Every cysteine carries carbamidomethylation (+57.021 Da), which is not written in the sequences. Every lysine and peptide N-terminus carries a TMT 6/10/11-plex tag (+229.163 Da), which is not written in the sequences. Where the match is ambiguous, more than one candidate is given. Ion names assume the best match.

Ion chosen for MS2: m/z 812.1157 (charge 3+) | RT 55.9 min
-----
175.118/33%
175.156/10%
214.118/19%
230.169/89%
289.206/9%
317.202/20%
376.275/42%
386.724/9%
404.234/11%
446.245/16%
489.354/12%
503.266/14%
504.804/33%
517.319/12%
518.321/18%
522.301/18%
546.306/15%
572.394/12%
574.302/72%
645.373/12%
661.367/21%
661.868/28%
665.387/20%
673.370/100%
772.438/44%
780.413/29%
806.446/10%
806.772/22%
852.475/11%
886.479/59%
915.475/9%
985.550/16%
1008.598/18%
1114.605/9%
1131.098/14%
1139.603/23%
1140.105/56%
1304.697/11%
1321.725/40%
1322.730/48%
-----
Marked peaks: 175.12: y1 +R, 522.30: y4 +FTV, 1008.60: y6 +KE, 504.80: y6 2+, 1321.73: y9 +PTD, 661.37: y9 2+, 317.20: b1 +S, 446.25: b2 +E, 503.27: b3 +G, 574.30: b4 +A, 673.37: b5 +V, 772.44: b6 +V, 886.48: b7 +N, 985.55: b8 +V, 1304.70: y9-NH3, 289.21: a1, 546.31: a4, 645.37: a5, 806.45: precursor-NH3 3+, 214.12: int(VN), 230.17: tag ion, 661.87: y9 2+ M+1, 1322.73: y9 M+1
First choice: SEGAVVNVQPTDKEFTVR, 99%
Modified residues: only the fixed ones
Formula: C101[13C]8H178N26[15N]2O34
Calculated mass: 2433.3269 Da
Mass error: -0.7 ppm
Bonds covered: 12 of 17
Observed mass: 2433.325 Da

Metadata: Species listed for the study: Homo sapiens and Mus musculus. enzyme=trypsin. The data were collected using HCD fragmentation.